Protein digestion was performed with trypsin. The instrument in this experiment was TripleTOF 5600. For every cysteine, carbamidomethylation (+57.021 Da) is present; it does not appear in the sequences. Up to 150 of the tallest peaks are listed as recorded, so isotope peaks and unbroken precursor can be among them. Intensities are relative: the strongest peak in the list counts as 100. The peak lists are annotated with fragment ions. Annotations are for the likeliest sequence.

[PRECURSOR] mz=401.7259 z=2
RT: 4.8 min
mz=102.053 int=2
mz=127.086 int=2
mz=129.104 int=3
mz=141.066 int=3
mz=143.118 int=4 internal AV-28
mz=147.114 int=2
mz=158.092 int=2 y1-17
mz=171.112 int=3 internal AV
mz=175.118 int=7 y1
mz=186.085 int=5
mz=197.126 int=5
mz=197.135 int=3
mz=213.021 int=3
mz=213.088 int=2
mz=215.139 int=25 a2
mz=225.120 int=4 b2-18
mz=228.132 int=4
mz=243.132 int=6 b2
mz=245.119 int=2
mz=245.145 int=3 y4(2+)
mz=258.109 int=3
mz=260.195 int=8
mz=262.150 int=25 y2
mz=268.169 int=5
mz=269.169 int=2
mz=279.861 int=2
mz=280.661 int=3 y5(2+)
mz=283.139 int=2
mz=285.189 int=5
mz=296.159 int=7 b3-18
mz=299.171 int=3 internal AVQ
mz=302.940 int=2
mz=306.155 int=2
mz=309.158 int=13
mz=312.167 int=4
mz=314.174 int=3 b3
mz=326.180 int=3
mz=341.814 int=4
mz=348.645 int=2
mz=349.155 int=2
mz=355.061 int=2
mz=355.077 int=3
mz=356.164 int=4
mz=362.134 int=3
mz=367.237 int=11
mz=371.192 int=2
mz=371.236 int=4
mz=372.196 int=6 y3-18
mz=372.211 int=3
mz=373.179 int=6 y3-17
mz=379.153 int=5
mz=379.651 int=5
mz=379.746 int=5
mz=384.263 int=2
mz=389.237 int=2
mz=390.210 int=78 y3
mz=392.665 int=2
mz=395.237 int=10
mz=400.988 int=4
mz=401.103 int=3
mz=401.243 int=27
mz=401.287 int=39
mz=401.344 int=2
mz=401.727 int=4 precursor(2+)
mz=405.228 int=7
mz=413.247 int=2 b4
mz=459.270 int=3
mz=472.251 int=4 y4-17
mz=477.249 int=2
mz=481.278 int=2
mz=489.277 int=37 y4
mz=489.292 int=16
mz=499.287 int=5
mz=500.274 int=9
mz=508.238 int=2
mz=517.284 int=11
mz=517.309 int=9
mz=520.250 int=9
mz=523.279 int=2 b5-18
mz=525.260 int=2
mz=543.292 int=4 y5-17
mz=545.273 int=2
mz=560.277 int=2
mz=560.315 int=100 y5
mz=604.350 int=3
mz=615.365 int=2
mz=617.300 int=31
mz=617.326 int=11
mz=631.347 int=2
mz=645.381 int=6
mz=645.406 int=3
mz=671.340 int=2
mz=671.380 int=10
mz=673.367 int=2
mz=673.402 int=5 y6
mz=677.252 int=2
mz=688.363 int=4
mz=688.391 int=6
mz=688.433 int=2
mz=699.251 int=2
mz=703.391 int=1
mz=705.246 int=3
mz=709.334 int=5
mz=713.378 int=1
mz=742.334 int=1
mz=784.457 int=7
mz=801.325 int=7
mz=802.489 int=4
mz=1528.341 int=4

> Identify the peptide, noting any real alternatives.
{"ELAVQSR": 0.99}

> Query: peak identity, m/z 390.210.
Ion: y3. m/z: 390.210. Corresponds to the last 3 residues (QSR), charge 1+.